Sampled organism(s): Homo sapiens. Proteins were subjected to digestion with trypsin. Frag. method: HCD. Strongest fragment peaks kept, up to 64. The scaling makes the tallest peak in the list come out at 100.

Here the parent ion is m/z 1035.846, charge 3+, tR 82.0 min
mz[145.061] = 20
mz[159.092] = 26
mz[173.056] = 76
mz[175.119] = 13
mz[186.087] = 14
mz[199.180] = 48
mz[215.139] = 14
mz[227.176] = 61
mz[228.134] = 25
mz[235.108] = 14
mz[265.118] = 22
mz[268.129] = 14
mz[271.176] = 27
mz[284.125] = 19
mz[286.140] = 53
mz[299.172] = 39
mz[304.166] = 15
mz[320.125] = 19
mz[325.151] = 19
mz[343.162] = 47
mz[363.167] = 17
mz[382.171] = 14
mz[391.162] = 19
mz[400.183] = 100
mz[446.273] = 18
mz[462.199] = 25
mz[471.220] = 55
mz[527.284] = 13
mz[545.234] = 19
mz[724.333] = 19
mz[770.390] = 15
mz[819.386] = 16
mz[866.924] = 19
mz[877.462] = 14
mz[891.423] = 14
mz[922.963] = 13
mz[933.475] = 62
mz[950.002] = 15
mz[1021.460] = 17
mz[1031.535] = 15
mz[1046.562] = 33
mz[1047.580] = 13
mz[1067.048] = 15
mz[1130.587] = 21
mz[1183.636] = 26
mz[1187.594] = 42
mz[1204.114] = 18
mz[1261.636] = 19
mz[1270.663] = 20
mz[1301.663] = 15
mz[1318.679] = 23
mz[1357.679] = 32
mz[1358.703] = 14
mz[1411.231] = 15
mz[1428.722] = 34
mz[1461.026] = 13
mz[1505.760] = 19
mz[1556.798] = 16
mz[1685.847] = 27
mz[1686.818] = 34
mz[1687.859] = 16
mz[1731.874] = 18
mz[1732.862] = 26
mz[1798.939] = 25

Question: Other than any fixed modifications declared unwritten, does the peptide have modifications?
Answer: Yes. Modification entry: carbamylation on the N-terminus.

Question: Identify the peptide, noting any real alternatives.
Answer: {"(carb)-ELGGAIDFGAAYVLEQASSHIGNSTQATVR": "secure, 99%"}

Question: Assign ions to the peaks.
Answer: b4 = 400.183; b1 = 173.056; y9 = 933.475; b5 = 471.220; b2 = 286.140; b3 = 343.162; internal-LGGA = 299.172; y14 = 1428.722; y10 = 1046.562; y13 = 1357.679; y16 = 1685.847; y11 = 1183.636; internal-LGG = 228.134; y22^2 = 1130.587; y12 = 1270.663; a1 = 145.061; internal-DFGA = 391.162; y24^2 = 1261.636; b3-H2O = 325.151; internal-DFG = 320.125; y4 = 446.273; y23^2 = 1204.114; internal-GAAY = 363.167; y15 = 1556.798; y15-NH3^2 = 770.390; b4-H2O = 382.171; internal-AY = 235.108; internal-GGA = 186.087; b2-H2O = 268.129; y1 = 175.119

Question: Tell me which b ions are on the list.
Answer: b1, b2, b3, b4 and b5.